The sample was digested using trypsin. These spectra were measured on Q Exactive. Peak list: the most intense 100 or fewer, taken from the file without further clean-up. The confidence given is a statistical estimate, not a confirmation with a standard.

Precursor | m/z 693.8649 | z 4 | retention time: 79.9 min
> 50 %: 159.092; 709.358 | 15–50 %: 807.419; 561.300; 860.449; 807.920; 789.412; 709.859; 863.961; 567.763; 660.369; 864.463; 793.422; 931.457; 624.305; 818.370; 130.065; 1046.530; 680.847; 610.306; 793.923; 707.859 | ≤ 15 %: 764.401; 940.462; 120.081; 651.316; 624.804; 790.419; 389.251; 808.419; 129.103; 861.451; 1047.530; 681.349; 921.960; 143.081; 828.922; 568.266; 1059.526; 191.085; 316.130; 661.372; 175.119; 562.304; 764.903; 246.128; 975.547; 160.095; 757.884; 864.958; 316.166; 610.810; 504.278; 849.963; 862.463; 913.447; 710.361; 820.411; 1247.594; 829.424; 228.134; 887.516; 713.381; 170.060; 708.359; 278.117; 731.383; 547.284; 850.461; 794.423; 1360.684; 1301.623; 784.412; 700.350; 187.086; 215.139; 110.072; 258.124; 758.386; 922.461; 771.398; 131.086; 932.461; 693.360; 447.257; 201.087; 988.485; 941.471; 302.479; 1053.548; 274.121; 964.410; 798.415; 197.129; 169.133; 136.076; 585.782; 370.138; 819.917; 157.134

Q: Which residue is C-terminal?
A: Arginine [R].

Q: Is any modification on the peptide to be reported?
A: No, none.

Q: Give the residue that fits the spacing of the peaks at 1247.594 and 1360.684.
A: Gap of 113.090 observed, consistent with residue mass 113.084 for leucine or isoleucine (L/I).

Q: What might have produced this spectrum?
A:
1. ERGPEEEHLGILGPVIWAEVGDTIR: firm, 99%

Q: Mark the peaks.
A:
imm H: 110.07
imm W: 159.09
imm W isotope: 160.10
int PV-CO: 169.13
y1: 175.12
int PV: 197.13
int AE: 201.09
int TI: 215.14
int WA: 258.12
y3: 389.25
y4: 504.28
y5: 561.30
y5 isotope: 562.30
b10^2: 567.76
b10^2 isotope: 568.27
b11^2: 624.31
b11^2 isotope: 624.80
y6: 660.37
y6 isotope: 661.37
b12^2: 680.85
b12^2 isotope: 681.35
b13-H2O^2: 700.35
b13^2: 709.36
b13^2 isotope: 709.86
b13^2 2nd isotope: 710.36
b14^2: 757.88
b14^2 isotope: 758.39
y7-H2O: 771.40
y7: 789.41
y7 isotope: 790.42
b15-H2O^2: 798.42
b15^2: 807.42
b15^2 isotope: 807.92
b15^2 2nd isotope: 808.42
y8: 860.45
y8 isotope: 861.45
b16^2: 863.96
b16^2 isotope: 864.46
b16^2 2nd isotope: 864.96
b8: 964.41
y9: 1046.53
y9 isotope: 1047.53
b11: 1247.59
b12: 1360.68
Apparently also in the isolation window: SMGGKEDLIWELLNQAQEHFGKDK/4 at m/z 694.10, with y4 447.26, y6 731.38, b8 818.37, b9 931.46, y8 988.49, y9 1059.53, y11 1301.62